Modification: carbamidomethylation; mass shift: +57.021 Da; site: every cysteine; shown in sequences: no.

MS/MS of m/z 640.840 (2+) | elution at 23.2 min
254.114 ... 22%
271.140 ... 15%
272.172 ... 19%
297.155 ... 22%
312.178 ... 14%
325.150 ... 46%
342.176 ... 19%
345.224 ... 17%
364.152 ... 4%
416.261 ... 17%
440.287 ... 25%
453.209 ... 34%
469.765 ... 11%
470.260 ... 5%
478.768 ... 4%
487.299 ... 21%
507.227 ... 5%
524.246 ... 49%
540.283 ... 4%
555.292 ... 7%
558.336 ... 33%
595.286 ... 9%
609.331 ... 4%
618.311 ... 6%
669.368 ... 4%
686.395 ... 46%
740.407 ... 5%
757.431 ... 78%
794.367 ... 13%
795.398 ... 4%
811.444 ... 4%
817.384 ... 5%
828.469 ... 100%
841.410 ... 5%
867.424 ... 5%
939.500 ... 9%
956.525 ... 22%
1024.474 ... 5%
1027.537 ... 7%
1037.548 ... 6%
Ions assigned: 345.224 is y3 +GLR | 416.261 is y4 +A | 487.299 is y5 +A | 558.336 is y6 +A | 686.395 is y7 +Q | 757.431 is y8 +A | 828.469 is y9 +A | 956.525 is y10 +Q | 478.768 is y10++ | 254.114 is b3 +(-17.03)-QAA | 325.150 is b4 +A | 453.209 is b5 +Q | 524.246 is b6 +A | 595.286 is b7 +A | 669.368 is y7-NH3 | 740.407 is y8-NH3 | 811.444 is y9-NH3 | 939.500 is y10-NH3 | 297.155 is a4 | 271.140 is int AAQ | 342.176 is int AAAQ
Call: (-17.03)-QAAAQAAQAAAGLR
Reliability: confident
Other possibilities: -
PTMs: cyclisation to pyroglutamate on the N-terminus; Monoisotopic mass: 1279.6633 Da; Matched intensity: 79%; Cleavages seen: 9 of 13; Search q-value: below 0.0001; Species: Myxococcus xanthus; Precursor neutral mass: 1279.665 Da; Residues whose order the peaks leave open: Q1-A3, G12-R14

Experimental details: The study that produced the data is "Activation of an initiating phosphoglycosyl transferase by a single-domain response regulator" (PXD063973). Species of origin: Myxococcus xanthus DK 1622. The sample: strain: DK1622 background; material: cells. The proteins were cleaved with trypsin. These are HCD spectra acquired on Orbitrap Exploris 480.